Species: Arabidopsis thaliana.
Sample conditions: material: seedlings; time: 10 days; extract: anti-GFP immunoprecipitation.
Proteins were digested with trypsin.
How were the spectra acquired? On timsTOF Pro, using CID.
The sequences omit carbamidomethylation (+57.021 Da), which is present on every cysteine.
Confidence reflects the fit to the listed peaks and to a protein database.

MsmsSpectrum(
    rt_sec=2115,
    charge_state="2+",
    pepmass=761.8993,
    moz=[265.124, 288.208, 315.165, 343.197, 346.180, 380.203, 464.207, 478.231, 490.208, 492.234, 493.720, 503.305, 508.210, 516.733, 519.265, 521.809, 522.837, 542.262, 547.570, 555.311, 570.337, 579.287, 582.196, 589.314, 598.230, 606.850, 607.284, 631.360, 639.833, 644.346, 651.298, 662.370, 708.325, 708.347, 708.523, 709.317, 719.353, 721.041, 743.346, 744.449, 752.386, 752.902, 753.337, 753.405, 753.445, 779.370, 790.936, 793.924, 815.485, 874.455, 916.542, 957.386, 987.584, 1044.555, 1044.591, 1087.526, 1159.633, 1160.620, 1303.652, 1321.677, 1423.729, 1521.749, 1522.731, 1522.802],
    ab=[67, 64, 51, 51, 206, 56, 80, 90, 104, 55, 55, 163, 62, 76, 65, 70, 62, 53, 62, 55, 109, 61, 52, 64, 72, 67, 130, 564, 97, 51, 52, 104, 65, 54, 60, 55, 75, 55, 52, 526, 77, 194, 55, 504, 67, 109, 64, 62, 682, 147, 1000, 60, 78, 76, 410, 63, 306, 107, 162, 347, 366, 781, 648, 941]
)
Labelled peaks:
288.208 y2
503.305 y4
631.360 y5
744.449 y6
815.485 y7
916.542 y8
987.584 y9
1044.591 y10
1159.633 y11
1423.729 y13
607.284 b6
708.325 b7
779.370 b8
346.180 b3-H2O
874.455 b9-H2O
579.287 a6
752.902 parent-H2O 2+
753.405 parent-NH3 2+
1522.802 parent
Candidates, best first:
1. VTYDGATALQSQLR - confident
PTMs: none; Molecular formula: C65H107N19O23; Calculated mass: 1521.7787 Da; Error: +3.5 ppm; Share of listed intensity explained: 58%; Cleavages seen: 10 of 13; Measured neutral mass: 1521.784 Da; Termini: one end was not made by the enzyme